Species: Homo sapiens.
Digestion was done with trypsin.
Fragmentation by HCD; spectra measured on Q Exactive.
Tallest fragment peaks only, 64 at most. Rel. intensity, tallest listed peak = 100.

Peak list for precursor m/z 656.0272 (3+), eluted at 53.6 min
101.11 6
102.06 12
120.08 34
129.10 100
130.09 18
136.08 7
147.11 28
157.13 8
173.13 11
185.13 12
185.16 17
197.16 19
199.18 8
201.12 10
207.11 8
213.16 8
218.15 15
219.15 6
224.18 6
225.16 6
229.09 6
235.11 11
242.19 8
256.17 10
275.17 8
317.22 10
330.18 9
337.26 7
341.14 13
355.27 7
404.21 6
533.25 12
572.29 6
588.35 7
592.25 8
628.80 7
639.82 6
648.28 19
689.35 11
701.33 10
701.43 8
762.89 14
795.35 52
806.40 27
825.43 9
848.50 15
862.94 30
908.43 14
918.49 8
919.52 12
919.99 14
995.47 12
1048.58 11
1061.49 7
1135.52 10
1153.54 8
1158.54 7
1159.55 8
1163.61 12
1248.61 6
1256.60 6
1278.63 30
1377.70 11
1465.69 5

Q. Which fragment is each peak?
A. 147.11: y1, 218.15: y2, 317.22: y3, 588.35: y5, 701.43: y6, 848.50: y7, 1048.58: y9, 1163.61: y10, 1278.63: y11, 639.82: y11^2+, 1377.70: y12, 689.35: y12^2+, 762.89: y13^2+, 806.40: y14^2+, 862.94: y15^2+, 242.19: b2, 355.27: b3, 918.49: b8, 825.43: b14^2+, 129.10: y1-H2O, 130.09: y1-NH3, 201.12: y2-NH3, 224.18: b2-H2O, 225.16: b2-NH3, 337.26: b3-H2O, 1248.61: b11-NH3, 101.11: a1, 207.11: internal SF-CO, 235.11: internal SF, 102.06: immonium E, 120.08: immonium F

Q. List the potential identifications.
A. {"KLLSFVDDEAFIRDVAK": 0.99}

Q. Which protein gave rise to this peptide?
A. Glycogen phosphorylase, muscle form (PYGM, P11217), residues 521 to 537.

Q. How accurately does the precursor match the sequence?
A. The theoretical value, m/z 656.0263, yields a relative error of +1.3 ppm.

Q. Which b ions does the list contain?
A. b2, b3, b8 and b14.

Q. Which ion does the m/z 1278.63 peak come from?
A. m/z 1278.63 represents y11, namely the last 11 residues (DDEAFIRDVAK), charge 1+.